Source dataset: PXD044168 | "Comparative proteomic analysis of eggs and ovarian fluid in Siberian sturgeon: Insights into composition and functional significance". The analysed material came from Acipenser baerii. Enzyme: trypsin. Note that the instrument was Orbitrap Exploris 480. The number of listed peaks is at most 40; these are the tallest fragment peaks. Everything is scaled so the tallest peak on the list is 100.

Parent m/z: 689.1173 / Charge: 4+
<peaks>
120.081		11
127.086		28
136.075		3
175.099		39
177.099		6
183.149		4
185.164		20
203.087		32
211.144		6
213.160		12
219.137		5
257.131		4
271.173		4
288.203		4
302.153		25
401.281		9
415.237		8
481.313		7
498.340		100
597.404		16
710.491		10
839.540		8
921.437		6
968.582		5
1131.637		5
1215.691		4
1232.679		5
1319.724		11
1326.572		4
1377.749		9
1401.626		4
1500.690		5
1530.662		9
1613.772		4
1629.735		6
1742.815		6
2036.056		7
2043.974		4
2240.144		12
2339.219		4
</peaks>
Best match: AMVLVGFSQNLHHSTYEELVPLIR
Assignment confidence: secure
Modified residues: none
Formula: C125H197N33O35S
Bond coverage: 15 of 23
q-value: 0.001
Protein: Serum albumin 2-like (alb2, A0AAD8GI69)
Stretches of unproven order: A1-M2, G6-F7, S8-H13, I23-R24
Annotation:
<peaks>
120.081		11 [imm F]
127.086		28 [n/a]
136.075		3 [imm Y]
175.099		39 [n/a]
177.099		6 [n/a]
183.149		4 [internal PL-CO]
185.164		20 [internal VL-CO]
203.087		32 [b2]
211.144		6 [internal PL]
213.160		12 [internal VL]
219.137		5 [n/a]
257.131		4 [n/a]
271.173		4 [y2-NH3]
288.203		4 [y2]
302.153		25 [b3]
401.281		9 [y3]
415.237		8 [b4]
481.313		7 [y4-NH3]
498.340		100 [y4]
597.404		16 [y5]
710.491		10 [y6]
839.540		8 [y7]
921.437		6 [n/a]
968.582		5 [y8]
1131.637		5 [y9]
1215.691		4 [n/a]
1232.679		5 [y10]
1319.724		11 [y11]
1326.572		4 [n/a]
1377.749		9 [n/a]
1401.626		4 [n/a]
1500.690		5 [n/a]
1530.662		9 [n/a]
1613.772		4 [n/a]
1629.735		6 [n/a]
1742.815		6 [n/a]
2036.056		7 [y17]
2043.974		4 [b18]
2240.144		12 [y19]
2339.219		4 [y20]
</peaks>